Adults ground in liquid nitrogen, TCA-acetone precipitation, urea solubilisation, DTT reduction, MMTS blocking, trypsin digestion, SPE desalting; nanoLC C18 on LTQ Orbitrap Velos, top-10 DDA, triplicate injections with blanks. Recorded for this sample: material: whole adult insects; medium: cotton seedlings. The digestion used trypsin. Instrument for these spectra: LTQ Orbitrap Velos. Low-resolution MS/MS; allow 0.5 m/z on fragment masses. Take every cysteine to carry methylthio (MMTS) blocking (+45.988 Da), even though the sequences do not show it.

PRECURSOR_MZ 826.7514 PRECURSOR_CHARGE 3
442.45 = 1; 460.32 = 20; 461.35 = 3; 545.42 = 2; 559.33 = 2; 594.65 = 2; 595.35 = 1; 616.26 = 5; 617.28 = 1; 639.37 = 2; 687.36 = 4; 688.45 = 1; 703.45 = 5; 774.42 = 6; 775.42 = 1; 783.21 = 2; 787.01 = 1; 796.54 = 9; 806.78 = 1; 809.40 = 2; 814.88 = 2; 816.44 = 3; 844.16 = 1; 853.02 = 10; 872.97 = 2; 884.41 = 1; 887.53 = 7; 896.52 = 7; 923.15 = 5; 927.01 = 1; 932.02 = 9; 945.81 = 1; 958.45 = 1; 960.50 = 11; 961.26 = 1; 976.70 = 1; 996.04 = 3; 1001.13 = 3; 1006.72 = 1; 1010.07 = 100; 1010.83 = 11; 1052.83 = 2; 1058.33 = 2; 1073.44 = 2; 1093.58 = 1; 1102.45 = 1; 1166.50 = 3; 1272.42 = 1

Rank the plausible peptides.
RHPSDNVEATVAQWLSAGVPSEK, confident

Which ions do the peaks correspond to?
460.32 y4
461.35 y4 isotope
616.26 y6
617.28 y6 isotope
639.37 b12++
687.36 y7
688.45 y7 isotope
703.45 b13++
774.42 y8
775.42 y8 isotope
796.54 b14++
853.02 b15++
887.53 y9
896.52 b16++
923.15 b17-H2O++
932.02 b17++
960.50 b18++
1010.07 b19++
1166.50 b22++

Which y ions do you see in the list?
y4, y6, y7, y8 and y9.